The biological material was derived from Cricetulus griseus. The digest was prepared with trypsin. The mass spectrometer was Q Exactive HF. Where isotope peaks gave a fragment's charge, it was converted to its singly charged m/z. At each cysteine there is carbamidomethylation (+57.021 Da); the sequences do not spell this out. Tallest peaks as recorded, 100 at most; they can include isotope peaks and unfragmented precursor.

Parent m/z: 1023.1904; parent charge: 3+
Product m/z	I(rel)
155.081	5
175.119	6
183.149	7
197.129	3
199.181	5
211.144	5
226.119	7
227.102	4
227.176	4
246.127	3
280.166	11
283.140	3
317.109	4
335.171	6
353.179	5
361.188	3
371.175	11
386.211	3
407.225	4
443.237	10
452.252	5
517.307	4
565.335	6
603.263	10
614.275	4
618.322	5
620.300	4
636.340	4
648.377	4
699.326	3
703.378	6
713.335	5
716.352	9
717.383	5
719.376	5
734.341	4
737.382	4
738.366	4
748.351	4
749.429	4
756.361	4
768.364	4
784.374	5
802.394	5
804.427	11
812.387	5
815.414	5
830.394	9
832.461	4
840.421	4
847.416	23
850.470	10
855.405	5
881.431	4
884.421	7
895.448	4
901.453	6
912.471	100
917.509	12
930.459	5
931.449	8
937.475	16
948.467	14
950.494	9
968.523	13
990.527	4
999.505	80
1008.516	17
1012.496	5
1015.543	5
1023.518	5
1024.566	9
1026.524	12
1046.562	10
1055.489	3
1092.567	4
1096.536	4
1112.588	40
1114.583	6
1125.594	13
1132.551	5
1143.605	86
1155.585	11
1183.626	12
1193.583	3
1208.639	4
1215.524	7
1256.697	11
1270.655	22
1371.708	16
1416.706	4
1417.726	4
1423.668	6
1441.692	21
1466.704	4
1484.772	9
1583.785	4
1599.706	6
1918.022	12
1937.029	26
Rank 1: LLDEYNVTPSPPGTVLTSALSPVLCGPNR (very likely, 90%)
PTMs: only the fixed ones; Molecular formula: C135H219N35O44S; Monoisotopic mass: 3066.5696 Da; Matched intensity: 47%; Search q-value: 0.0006; Measured neutral mass: 3066.549 Da; Order not shown by the fragments: D3-N6, P9-S10, P11-V15, P27-N28
Fragment annotation: 175.119 y1, 386.211 y3, 443.237 y4, 603.263 y5, 716.352 y6, 815.414 y7, 912.471 y8, 999.505 y9, 1112.588 y10, 1183.626 y11, 1270.655 y12, 1371.708 y13, 1484.772 y14, 968.523 y19++, 227.176 b2, 748.351 b6, 847.416 b7, 948.467 b8, 1132.551 b10, 1583.785 b15, 699.326 y6-NH3, 895.448 y8-NH3, 1918.022 y19-H2O, 1208.639 y24-H2O++, 830.394 b7-NH3, 930.459 b8-H2O, 931.449 b8-NH3, 1466.704 b14-H2O, 199.181 a2, 155.081 int. PG, 197.129 int. PV, 353.179 int. PPGT, 452.252 int. PPGTV, 565.335 int. PPGTVL